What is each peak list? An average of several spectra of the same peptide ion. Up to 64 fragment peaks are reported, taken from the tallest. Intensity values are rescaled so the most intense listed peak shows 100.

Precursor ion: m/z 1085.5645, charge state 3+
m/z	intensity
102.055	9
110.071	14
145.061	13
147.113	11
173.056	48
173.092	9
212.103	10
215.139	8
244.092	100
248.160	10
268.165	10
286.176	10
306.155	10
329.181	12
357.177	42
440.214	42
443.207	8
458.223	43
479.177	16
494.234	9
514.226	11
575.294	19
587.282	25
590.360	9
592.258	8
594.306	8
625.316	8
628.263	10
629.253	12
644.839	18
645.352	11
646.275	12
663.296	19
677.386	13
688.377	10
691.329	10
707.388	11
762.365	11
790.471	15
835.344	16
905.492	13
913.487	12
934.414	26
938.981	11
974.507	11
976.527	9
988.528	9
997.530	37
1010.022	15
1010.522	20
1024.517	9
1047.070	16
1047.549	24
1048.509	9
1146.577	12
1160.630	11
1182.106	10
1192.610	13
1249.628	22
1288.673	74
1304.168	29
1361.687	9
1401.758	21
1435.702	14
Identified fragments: y1 = 147.113; y2 = 248.160; y6 = 677.386; y7 = 790.471; y8 = 905.492; y9 = 976.527; y12 = 1288.673; y12++ = 644.839; y13 = 1401.758; y17++ = 913.487; y19++ = 997.530; y20++ = 1047.070; y19-H2O++ = 988.528; a1 = 102.055; a2 = 173.092; a3 = 286.176; int VPA = 268.165; int PAH = 306.155; int DDVL = 443.207; int PAHST = 494.234; immonium H = 110.071; y12++ iso1 = 645.352
Peptide: EALTF(+44.99)DDVLLVPAHSTVLPNTADLSTQLTK [90%]
Chemical formula: C143H232N36O50
Intensity explained: 31%
Protein: Inosine-5'-monophosphate dehydrogenase (guaB, P0ADG7)
Protein positions: 7-36
Protein's organism: Escherichia coli
Stretches of unproven order: E1-L10, P12-A13, H14-V17, P19-T21, S25-L28

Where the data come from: Taxonomy: Escherichia coli. Fragmentation mode: HCD.